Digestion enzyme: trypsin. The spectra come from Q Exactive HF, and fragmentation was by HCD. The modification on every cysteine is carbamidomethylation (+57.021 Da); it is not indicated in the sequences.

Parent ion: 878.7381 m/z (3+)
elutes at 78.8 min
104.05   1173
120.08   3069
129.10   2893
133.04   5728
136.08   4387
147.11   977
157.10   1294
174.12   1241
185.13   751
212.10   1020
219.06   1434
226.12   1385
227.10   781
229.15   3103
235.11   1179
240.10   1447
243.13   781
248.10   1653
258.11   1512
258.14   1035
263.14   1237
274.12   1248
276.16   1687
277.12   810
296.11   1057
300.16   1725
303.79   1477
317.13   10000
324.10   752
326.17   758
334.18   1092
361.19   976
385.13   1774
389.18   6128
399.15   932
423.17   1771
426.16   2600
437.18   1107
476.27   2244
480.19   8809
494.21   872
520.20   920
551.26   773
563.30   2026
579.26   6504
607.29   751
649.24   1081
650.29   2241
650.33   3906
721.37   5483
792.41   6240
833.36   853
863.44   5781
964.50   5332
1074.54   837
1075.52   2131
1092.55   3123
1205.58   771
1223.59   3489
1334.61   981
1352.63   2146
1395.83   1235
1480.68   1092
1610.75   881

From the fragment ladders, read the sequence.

The precursor at m/z 878.7381 with charge 3+ has a neutral mass of 2633.192 Da.

y series, reading in from the C-terminus, initial value water plus a proton (19.018):
y1 147.11: +128.09 = K
y2 276.16: +129.05 = E
y4 476.27: +200.11 = a gap (could be L/I + S, or T + V, in either order)
y5 563.30: +87.03 = S
y6 650.33: +87.03 = S
y7 721.37: +71.04 = A
y8 792.41: +71.04 = A
y9 863.44: +71.03 = A
y10 964.50: +101.06 = T
y11 1092.55: +128.05 = Q
y12 1223.59: +131.04 = M
y13 1352.63: +129.04 = E
How far from the last y ion to MH+? 1281.57 = a gap, not read here

b ions read from the N-terminal end; the starting point is a proton (1.007):
b(n) 157.10: +156.09 = a gap (could be R, or G + V, in either order)
b(n) 317.13: +160.03 = C(+57.02)
b(n) 480.19: +163.06 = Y
b(n) 579.26: +99.07 = V
b(n) 650.29: +71.03 = A

From b 650.29, y 1352.63 and the neutral mass: 632.29 = a gap, not read here

These steps get as far as [156.09 Da]CYVA[632.29 Da]EMQTAAASS[200.11 Da]EK, leaving the gaps open.

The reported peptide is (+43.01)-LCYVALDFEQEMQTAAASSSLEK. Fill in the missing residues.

(+43.01)-L weighs 156.090, for the gap of 156.09.
LDFEQ weighs 632.281, for the gap of 632.29.
SL weighs 200.116, for the gap of 200.11.
Calculated mass 2633.199 Da; observed 2633.192 Da.

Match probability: 90%
Fragment ions: M immonium = 104.05, F immonium = 120.08, a1 = 129.10, C(cam) immonium = 133.04, Y immonium = 136.08, y1 = 147.11, b1 = 157.10, int(AL) = 185.13, int(EQ-H2O) = 240.10, int(LE) = 243.13, int(EQ) = 258.11, y2-H2O = 258.14, int(YV) = 263.14, y2 = 276.16, int(FE) = 277.12, int(CY-CO) = 296.11, int(ALD) = 300.16, b2 = 317.13, int(CY) = 324.10, int(YVA) = 334.18, y7++ = 361.19, int(CYV) = 423.17, y4 = 476.27, b3 = 480.19, int(CYVA) = 494.21, int(DFEQ) = 520.20, a4 = 551.26, y5 = 563.30, b4 = 579.26, b5 = 650.29, y6 = 650.33, y7 = 721.37, y8 = 792.41, y9 = 863.44, y10 = 964.50, y11-H2O = 1074.54, y11-NH3 = 1075.52, y11 = 1092.55, y12-H2O = 1205.58, y12 = 1223.59, y13 = 1352.63